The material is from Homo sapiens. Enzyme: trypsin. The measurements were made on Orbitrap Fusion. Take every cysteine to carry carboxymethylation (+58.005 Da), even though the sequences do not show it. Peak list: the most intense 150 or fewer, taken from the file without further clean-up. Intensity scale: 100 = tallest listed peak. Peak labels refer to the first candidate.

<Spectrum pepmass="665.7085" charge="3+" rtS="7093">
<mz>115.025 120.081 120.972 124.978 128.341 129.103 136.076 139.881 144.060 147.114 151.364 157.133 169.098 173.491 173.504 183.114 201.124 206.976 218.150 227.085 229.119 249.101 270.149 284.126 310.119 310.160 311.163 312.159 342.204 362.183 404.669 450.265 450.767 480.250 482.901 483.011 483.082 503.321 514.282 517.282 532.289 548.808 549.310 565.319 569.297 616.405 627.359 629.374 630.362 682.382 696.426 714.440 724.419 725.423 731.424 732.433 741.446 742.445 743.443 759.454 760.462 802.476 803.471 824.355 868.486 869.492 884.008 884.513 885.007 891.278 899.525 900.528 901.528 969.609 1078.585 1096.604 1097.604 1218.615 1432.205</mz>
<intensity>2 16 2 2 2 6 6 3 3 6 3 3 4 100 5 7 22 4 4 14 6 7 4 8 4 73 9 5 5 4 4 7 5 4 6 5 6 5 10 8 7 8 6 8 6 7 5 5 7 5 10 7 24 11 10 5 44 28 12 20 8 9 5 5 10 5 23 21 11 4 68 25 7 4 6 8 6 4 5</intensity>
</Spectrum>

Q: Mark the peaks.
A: y1 +K = 147.11 | y2 +A = 218.15 | y5 +TAL = 503.32 | y6 +L = 616.41 | y7 +D = 731.42 | y8 +A = 802.48 | y9 +P = 899.53 | y9^2 = 450.27 | y10^2 +K(+226.08) = 627.36 | y14^2 = 884.01 | b2 +EV = 229.12 | b4 +FR = 532.29 | b7 +PLK(+226.08) = 1096.60 | b7^2 = 548.81 | y1-18 = 129.10 | b4-18 = 514.28 | b6-18 = 724.42 | b7-18 = 1078.59 | a2 = 201.12 | int PAD = 284.13 | int PLK(+226.08) = 565.32 | int PADLTA = 569.30 | immonium F = 120.08 | y9^2+i = 450.77 | b7^2+i = 549.31 | b6-18+i = 725.42 | y7+i = 732.43 | y14^2+i = 884.51 | y14^2+2i = 885.01 | y9+i = 900.53 | y9+2i = 901.53 | b7+i = 1097.60

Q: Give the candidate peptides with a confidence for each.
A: EVFRPLK(+226.08)PADLTALAK (very likely, 90%)

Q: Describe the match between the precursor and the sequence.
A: Taking 665.7080 as the calculated m/z, the error equals +0.7 ppm.